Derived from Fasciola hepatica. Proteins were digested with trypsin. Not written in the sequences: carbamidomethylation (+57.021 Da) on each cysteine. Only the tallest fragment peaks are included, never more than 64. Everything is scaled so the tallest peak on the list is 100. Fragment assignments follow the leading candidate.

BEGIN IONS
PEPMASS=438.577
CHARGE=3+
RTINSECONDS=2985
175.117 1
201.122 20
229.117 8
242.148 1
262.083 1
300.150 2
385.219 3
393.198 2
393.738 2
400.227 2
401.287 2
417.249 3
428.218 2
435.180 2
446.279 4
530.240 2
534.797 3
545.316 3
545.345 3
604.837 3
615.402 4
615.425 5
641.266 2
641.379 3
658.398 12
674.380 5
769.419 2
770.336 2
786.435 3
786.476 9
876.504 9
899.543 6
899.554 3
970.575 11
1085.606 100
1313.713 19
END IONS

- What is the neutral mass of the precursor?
  Subtract 1.00728 from the m/z and multiply the result by 3: 1312.709 Da.

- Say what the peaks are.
  175.117 is y1, 417.249 is y3, 545.316 is y4, 658.398 is y5, 393.738 is y6++, 899.543 is y7, 970.575 is y8, 1085.606 is y9, 229.117 is b2, 769.419 is b7, 400.227 is y3-NH3, 641.379 is y5-NH3, 385.219 is y6-NH3++, 534.797 is y9-NH3++, 201.122 is a2, 1313.713 is precursor, 242.148 is internal LQ

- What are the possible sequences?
  DIDALQLQNKR (confidence 0.99)